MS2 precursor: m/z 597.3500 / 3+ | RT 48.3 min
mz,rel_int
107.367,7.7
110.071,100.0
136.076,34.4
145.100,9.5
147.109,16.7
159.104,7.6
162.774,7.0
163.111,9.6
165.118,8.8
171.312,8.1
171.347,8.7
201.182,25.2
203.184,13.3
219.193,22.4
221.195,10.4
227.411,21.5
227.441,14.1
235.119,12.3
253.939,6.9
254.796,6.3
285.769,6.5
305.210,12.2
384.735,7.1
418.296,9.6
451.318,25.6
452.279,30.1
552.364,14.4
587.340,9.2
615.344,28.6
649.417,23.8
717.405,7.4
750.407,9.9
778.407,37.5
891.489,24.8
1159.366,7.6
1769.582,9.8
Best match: [+304.2054]-FYYLIHPTK[+304.2054] (secure, 99%)
Mass error: -5.9 ppm | Explained intensity: 59% | Bonds covered: 7 of 8 | Measured neutral mass: 1789.028 Da | Order taken from the database: I5-H6
Labelled peaks: imm H at 110.07, imm Y at 136.08, internal HP at 235.12, whole tag at 305.21, y4-H2O 2+ at 384.74, y1 at 451.32, b1 at 452.28, y2 at 552.36, b2 at 615.34, y3 at 649.42, a3 at 750.41, b3 at 778.41, b4 at 891.49

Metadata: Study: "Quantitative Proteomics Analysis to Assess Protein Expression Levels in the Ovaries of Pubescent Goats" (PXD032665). The sample comes from Capra hircus. Experimental condition: strain: Anhui white goat; material: ovary; itraq mix: prepubertal and pubertal ovaries. The peptides come from proteins digested with trypsin. Which instrument? Q Exactive HF.